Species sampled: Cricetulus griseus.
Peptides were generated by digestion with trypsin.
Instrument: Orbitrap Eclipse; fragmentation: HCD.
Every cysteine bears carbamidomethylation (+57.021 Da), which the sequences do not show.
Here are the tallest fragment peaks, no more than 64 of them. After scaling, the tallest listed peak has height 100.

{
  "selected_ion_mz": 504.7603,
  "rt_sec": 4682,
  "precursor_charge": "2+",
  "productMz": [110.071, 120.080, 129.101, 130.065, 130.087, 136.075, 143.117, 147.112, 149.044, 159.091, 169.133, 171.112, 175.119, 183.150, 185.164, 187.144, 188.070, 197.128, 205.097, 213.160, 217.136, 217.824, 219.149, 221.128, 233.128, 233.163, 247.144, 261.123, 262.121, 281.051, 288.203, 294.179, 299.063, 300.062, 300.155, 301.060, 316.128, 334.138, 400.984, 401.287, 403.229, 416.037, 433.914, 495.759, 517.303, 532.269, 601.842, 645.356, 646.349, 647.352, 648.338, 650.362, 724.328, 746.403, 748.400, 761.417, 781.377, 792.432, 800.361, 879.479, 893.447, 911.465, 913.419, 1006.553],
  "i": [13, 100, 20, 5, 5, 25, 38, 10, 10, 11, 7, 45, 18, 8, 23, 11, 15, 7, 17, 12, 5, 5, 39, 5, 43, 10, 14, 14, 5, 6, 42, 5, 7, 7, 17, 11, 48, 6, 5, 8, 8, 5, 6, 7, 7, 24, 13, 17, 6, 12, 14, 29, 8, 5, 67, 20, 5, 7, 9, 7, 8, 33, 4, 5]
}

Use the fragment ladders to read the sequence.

For the precursor at m/z 504.7603 in charge state 2+, the neutral mass is 1007.506 Da.

We read the y series from the C-terminus, starting from water plus a proton (19.018):
y1 175.119: +156.101 = R
y2 288.203: +113.084 = L/I
y3 401.287: +113.084 = L/I
y5 647.352: +246.065 = tentatively D + M, order unknown
y6 748.400: +101.048 = T
y7 911.465: +163.065 = Y
Spacing between the final y ion and MH+: 97.05 = P

Sequence with mass gaps: PYT<246.065>LLR. L stands for leucine or isoleucine, which have the same mass.

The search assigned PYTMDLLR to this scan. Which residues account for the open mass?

246.065 Da is MD, whose residues add up to 246.067.
The peptide's calculated mass is 1007.511 Da.

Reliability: high
Annotated peaks: y1 at 175.119, y2 at 288.203, y3 at 401.287, y5 at 647.352, y6 at 748.400, y7 at 911.465, b2 at 261.123, y7-H2O at 893.447, a2 at 233.128, p-H2O++ at 495.759, immonium Y at 136.075